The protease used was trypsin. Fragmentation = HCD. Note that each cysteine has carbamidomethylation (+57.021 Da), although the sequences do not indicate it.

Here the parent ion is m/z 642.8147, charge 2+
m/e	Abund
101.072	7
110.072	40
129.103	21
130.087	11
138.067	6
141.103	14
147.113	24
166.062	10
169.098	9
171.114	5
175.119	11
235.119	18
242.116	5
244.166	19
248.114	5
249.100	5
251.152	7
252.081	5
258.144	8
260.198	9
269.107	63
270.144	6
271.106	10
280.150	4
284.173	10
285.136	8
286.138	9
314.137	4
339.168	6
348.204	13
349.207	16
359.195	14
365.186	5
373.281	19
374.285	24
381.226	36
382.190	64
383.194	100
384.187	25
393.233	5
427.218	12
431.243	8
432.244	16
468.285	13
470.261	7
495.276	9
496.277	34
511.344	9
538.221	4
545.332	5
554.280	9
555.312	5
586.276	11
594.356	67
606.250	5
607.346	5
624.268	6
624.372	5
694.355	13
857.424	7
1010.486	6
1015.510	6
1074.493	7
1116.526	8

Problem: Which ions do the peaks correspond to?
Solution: immonium H (110.072); y3 (381.226); y1 (147.113); y1-H2O (129.103); a2 (141.103); y6 (694.355); y1-NH3 (130.087); y2 (284.173); b2 (169.098); y10 (1116.526); y7 (857.424); y6-NH3++ (339.168); b3 (270.144)

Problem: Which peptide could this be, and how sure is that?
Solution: APTGTYPTDPHK (confidence 0.99)

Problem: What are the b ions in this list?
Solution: b2 and b3.